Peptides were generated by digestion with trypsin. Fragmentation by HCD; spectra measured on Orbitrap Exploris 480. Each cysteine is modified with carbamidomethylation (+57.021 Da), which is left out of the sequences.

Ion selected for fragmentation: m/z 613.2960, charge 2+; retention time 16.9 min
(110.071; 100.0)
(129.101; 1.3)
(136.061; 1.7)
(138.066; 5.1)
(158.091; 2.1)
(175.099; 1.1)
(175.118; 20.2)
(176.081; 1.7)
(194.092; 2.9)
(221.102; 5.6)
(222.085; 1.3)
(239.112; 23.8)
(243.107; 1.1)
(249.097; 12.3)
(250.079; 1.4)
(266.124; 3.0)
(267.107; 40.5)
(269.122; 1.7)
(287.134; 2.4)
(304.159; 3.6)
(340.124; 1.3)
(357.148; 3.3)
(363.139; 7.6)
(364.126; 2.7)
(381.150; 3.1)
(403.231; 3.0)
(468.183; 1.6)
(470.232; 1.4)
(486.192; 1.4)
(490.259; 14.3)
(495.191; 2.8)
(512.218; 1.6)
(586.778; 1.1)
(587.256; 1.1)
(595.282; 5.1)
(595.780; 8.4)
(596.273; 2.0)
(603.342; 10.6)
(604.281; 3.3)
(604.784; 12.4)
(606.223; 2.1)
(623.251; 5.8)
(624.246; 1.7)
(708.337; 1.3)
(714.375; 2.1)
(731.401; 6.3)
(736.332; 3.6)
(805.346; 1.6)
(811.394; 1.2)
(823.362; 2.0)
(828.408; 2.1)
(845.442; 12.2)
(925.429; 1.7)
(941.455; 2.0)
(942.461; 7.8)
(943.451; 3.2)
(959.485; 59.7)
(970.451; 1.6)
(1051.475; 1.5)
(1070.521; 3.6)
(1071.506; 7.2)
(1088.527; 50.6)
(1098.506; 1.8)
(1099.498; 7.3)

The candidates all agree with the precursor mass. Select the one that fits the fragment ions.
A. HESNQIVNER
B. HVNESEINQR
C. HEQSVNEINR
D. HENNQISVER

Answer: D
Series b and y, matched ions: 7 for A, 3 for B, 5 for C and 16 for D.

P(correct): 99%
Peaks accounted for:
110.07 H immonium
959.49 y8
1088.53 y9
267.11 b2
239.11 a2
175.12 y1
490.26 y4
604.78 p-NH3++
249.10 b2-H2O
845.44 y7
603.34 y5
942.46 y8-NH3
363.14 b3-H2O
1071.51 y9-NH3
731.40 y6
623.25 b5
1070.52 y9-H2O
304.16 y2
736.33 b6
357.15 internal-NNQ
381.15 b3
403.23 y3
495.19 b4
364.13 b3-NH3
287.13 y2-NH3
828.41 y7-NH3
714.38 y6-NH3
606.22 b5-NH3
158.09 y1-NH3
823.36 b7
1051.48 b9
470.23 internal-NNQI
486.19 internal-ENNQ
708.34 a6
243.11 internal-NQ